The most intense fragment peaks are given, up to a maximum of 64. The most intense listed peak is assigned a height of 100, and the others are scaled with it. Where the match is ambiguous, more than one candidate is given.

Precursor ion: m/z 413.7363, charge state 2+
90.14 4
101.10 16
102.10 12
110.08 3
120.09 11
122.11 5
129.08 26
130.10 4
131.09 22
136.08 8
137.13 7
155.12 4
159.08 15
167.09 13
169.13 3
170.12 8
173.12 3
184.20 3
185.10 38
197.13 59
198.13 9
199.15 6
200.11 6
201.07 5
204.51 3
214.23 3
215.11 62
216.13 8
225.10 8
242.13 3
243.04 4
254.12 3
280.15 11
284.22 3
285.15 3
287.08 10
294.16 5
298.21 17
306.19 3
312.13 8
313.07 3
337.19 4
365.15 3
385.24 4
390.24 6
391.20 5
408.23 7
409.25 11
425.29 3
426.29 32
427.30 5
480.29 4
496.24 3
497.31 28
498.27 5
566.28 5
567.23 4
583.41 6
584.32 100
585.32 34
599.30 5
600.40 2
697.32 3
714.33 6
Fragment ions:
584.32	y5
215.11	a2
185.10	y1
585.32	y5 13C
426.29	y3
497.31	y4
298.21	y2
167.09	y1-H2O
280.15	y2-H2O
409.25	y3-NH3
225.10	b2-H2O
312.13	b3-H2O
408.23	y3-H2O
566.28	y5-H2O
498.27	y4 13C
427.30	y3 13C
243.04	b2
480.29	y4-NH3
697.32	y6
Rank 1: EISAQIR[+10.0083]
Probability: 99%
Formula: C28[13C]6H61N7[15N]4O12
Monoisotopic mass: 825.4584 Da
Matched intensity: 54%
Backbone bonds with an ion: 6 of 6
Measured neutral mass: 825.458 Da

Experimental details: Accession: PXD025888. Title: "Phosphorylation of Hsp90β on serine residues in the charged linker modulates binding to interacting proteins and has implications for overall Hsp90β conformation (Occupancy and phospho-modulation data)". Derived from Homo sapiens. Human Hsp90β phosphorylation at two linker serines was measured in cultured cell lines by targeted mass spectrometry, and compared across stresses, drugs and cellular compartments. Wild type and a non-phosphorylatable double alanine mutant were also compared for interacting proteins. Measured on Orbitrap Fusion. Fragments were measured at unit resolution, so match them within 0.5 m/z.